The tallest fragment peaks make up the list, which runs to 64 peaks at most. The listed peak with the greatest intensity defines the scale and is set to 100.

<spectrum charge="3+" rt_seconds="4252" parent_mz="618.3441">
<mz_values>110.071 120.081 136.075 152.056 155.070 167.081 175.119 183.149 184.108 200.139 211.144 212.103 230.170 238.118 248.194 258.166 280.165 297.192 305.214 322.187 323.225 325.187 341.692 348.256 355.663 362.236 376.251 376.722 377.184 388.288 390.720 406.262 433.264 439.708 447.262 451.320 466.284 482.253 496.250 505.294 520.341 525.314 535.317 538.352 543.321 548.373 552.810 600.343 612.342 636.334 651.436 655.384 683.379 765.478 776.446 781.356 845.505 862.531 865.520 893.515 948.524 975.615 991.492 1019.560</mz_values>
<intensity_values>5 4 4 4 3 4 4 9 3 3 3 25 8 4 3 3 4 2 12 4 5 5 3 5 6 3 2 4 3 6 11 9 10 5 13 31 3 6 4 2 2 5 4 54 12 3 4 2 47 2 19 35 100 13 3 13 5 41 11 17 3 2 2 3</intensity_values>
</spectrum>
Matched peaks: 110.071 -> imm(H); 183.149 -> internal PL-CO; 184.108 -> internal PN-CO; 211.144 -> internal PL; 212.103 -> internal PN; 305.214 -> tag ion; 325.187 -> internal LPN; 355.663 -> b(3) 2+; 390.720 -> b(5)-H3PO4 2+; 406.262 -> b(1); 439.708 -> b(5) 2+; 447.262 -> b(6)-H3PO4 2+; 451.320 -> y(1); 496.250 -> b(6) 2+; 520.341 -> y(2)-H2O; 525.314 -> b(2)-H2O; 538.352 -> y(2); 543.321 -> b(2); 552.810 -> b(8)-H3PO4 2+; 612.342 -> parent-H2O 3+; 651.436 -> y(3); 683.379 -> b(4)-H3PO4; 765.478 -> y(4); 781.356 -> b(4); 845.505 -> y(5)-NH3; 862.531 -> y(5); 893.515 -> b(6)-H3PO4; 975.615 -> y(6); 991.492 -> b(6)
Best candidate: (tmtpro)-THS(ph)APLPNISK(tmtpro) (very high, 99%)
Modifications: a TMTpro tag on the N-terminus, phosphorylation on S3 and a TMTpro tag on K11; Calculated monoisotopic mass: 1852.0105 Da; Precursor error: -0.0 ppm; Matched intensity: 73%; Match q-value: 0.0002; Taxon: Mus musculus; Observed mass: 1852.010 Da; Order not shown by the fragments: none

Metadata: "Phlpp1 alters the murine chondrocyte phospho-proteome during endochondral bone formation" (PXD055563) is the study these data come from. In terms of species, the sample is from Mus musculus. Conditions of this sample: material: chondrocytes; extract: phosphopeptide enriched (Fe-NTA); fraction: 03. Cleaved with trypsin. Data acquired on Orbitrap Fusion Lumos.